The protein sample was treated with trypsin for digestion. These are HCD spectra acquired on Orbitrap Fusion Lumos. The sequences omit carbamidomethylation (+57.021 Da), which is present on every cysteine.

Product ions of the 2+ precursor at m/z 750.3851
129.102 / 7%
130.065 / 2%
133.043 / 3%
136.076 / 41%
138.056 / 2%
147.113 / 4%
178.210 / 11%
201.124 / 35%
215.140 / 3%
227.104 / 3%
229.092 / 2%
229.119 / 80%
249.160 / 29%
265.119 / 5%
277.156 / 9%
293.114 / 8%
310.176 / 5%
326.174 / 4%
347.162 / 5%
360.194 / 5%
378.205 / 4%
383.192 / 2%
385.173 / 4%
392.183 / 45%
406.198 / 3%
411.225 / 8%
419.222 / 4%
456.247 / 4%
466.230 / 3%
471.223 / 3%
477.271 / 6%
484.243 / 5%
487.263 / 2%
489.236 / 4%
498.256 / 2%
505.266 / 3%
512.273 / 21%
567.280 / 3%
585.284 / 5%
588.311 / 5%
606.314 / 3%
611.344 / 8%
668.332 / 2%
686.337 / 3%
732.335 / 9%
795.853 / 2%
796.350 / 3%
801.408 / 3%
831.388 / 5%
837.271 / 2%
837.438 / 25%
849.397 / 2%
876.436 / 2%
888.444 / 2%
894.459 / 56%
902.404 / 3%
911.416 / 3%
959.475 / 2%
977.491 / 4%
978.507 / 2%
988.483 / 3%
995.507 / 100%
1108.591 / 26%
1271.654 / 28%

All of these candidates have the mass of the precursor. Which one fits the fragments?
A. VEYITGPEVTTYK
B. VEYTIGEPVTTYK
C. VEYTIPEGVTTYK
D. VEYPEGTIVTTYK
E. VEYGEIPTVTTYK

Answer A: VEYITGPEVTTYK. Totals of matched b and y ions: 16 for A, 14 for B, 12 for C, 11 for D and 10 for E.

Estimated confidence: confident, 99%
Peaks accounted for: y1 147.113 | y2 310.176 | y3 411.225 | y4 512.273 | y5 611.344 | y7 837.438 | y7^2 419.222 | y8 894.459 | y9 995.507 | y9^2 498.256 | y10 1108.591 | y11 1271.654 | b2 229.119 | b3 392.183 | b4 505.266 | b5 606.314 | y1-18 129.102 | y9-18 977.491 | a2 201.124 | a4 477.271 | internal-IT 215.140 | internal-PE 227.104 | internal-YI-28 249.160 | internal-TY 265.119 | internal-YI 277.156 | internal-EY 293.114 | internal-PEV 326.174 | internal-YIT-18 360.194 | internal-YIT 378.205 | internal-GPEV 383.192 | internal-TGPE 385.173 | internal-EYI 406.198 | immonium Y 136.076